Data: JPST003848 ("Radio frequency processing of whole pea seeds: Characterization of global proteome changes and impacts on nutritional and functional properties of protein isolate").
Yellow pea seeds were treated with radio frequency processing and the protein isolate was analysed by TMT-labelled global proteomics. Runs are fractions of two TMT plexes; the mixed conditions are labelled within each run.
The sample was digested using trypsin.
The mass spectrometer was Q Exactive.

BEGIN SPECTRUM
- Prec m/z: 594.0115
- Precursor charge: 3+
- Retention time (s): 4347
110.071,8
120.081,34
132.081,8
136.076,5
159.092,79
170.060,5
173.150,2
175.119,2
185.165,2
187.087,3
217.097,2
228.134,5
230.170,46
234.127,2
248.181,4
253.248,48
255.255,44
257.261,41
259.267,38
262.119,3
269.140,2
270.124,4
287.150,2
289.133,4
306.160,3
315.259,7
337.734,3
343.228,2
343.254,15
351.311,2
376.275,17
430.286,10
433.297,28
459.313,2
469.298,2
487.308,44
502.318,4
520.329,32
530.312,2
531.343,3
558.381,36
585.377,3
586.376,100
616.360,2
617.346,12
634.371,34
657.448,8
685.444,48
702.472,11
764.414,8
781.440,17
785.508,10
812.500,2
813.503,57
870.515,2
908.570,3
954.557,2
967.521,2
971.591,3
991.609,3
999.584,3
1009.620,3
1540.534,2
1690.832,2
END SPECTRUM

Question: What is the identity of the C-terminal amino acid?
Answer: Lysine, K.

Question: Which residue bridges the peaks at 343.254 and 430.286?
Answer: gap=87.032; residue=serine (S); residue mass=87.032

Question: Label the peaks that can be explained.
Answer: 120.08 is imm F | 159.09 is imm W | 228.13 is VQ internal | 230.17 is whole tag | 262.12 is FN internal | 315.26 is a1 | 343.25 is b1 | 376.28 is y1 | 430.29 is b2 | 433.30 is y2 | 459.31 is a3 | 469.30 is b3-H2O | 487.31 is b3 | 502.32 is y3-H2O | 520.33 is y3 | 558.38 is a4 | 586.38 is b4 | 616.36 is y4-H2O | 617.35 is y4-NH3 | 634.37 is y4 | 657.45 is a5 | 685.44 is b5 | 764.41 is y5-NH3 | 781.44 is y5 | 785.51 is a6 | 813.50 is b6 | 967.52 is y6 | 971.59 is a7 | 999.58 is b7

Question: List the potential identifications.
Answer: (+229.16)-ISGVVQWFNSGK(+229.16)
Estimated confidence: almost certain, 99%

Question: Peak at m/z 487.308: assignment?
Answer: m/z 487.308, ion b3, the first 3 residues (ISG), charge 1+.